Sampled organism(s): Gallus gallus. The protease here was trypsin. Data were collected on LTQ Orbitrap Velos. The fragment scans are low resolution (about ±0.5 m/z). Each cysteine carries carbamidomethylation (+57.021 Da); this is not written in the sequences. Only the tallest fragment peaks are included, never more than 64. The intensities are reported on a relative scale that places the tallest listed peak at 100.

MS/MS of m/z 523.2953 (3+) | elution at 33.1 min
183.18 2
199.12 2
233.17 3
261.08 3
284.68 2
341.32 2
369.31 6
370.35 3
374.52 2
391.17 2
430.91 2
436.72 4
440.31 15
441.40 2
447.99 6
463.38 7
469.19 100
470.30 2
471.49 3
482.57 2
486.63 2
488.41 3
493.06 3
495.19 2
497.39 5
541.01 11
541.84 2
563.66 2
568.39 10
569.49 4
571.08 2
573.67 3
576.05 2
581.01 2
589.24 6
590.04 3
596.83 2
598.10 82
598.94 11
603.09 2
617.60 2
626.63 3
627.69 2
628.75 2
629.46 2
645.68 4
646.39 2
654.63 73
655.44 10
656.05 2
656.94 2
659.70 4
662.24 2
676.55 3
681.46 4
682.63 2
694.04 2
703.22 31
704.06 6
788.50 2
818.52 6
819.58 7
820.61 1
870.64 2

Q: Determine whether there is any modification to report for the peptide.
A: No, none.

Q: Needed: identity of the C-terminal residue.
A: It is arginine (R).

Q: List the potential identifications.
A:
1. YPINSVNVLKAHGR: 0.99

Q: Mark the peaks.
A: 369.31 is y3; 440.31 is y4; 568.39 is y5; 681.46 is y6; 447.99 is y8 2+; 497.39 is y9 2+; 541.01 is y10 2+; 598.10 is y11 2+; 654.63 is y12 2+; 703.22 is y13 2+; 469.19 is y13 3+; 788.50 is b7; 233.17 is a2; 441.40 is y4 13C; 569.49 is y5 13C; 682.63 is y6 13C

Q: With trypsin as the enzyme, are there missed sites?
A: No cut occurred after K10, so the count is 1.

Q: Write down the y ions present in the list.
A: y3, y4, y5, y6, y8, y9, y10, y11, y12 and y13.

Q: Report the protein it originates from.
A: T-complex protein 1 subunit alpha (TCP1, Q5ZMG9), residues 193 to 206.

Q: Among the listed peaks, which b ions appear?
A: b7.